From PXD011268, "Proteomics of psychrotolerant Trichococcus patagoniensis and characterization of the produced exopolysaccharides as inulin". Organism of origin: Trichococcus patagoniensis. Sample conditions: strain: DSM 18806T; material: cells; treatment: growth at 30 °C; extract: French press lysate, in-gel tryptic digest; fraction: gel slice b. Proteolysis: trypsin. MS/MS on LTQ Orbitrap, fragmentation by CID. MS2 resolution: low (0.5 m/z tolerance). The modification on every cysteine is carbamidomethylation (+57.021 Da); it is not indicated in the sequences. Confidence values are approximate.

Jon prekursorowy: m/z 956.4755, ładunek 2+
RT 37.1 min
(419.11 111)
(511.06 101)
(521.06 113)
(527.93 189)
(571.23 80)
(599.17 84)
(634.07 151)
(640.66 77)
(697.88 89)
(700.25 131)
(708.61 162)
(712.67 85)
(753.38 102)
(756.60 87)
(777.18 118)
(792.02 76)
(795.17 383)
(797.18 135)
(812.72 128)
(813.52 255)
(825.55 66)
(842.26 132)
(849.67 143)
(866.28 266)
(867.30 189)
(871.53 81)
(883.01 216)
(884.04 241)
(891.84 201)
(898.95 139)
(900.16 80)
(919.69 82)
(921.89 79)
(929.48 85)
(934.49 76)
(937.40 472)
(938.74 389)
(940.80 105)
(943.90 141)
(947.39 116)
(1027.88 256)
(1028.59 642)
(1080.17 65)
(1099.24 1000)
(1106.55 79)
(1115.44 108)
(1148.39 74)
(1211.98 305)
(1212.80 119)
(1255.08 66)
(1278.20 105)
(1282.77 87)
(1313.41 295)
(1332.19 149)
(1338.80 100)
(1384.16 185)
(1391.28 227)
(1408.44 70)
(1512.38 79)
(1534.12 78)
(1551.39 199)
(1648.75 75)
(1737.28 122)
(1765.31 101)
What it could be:
* TAINQATLAACYICDVK 99%
PTMs: only the fixed ones
Monoisotopic mass: 1910.9230 Da
Explained intensity: 52%
Bond coverage: 10 of 16
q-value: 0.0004
Protein: Histidinol dehydrogenase (hisD, A0A2T5IDB5)
Organism: Trichococcus patagoniensis
Observed mass: 1910.936 Da
Peaks accounted for:
(419.11 111) <none>
(511.06 101) <b5-NH3>
(521.06 113) <y4>
(527.93 189) <b5>
(571.23 80) <a6>
(599.17 84) <b6>
(634.07 151) <y5>
(640.66 77) <none>
(697.88 89) <none>
(700.25 131) <b7>
(708.61 162) <none>
(712.67 85) <none>
(753.38 102) <none>
(756.60 87) <y13^2>
(777.18 118) <none>
(792.02 76) <none>
(795.17 383) <b8-H2O>
(797.18 135) <y6>
(812.72 128) <none>
(813.52 255) <none>
(825.55 66) <none>
(842.26 132) <none>
(849.67 143) <none>
(866.28 266) <b9-H2O>
(867.30 189) <b9-H2O isotope>
(871.53 81) <none>
(883.01 216) <none>
(884.04 241) <b9>
(891.84 201) <none>
(898.95 139) <none>
(900.16 80) <none>
(919.69 82) <none>
(921.89 79) <none>
(929.48 85) <none>
(934.49 76) <none>
(937.40 472) <b10-H2O>
(938.74 389) <none>
(940.80 105) <none>
(943.90 141) <none>
(947.39 116) <precursor-H2O^2>
(1027.88 256) <none>
(1028.59 642) <y8>
(1080.17 65) <none>
(1099.24 1000) <y9>
(1106.55 79) <none>
(1115.44 108) <b11>
(1148.39 74) <none>
(1211.98 305) <none>
(1212.80 119) <none>
(1255.08 66) <none>
(1278.20 105) <b12>
(1282.77 87) <none>
(1313.41 295) <y11>
(1332.19 149) <none>
(1338.80 100) <none>
(1384.16 185) <none>
(1391.28 227) <b13>
(1408.44 70) <none>
(1512.38 79) <y13>
(1534.12 78) <none>
(1551.39 199) <b14>
(1648.75 75) <b15-H2O>
(1737.28 122) <none>
(1765.31 101) <none>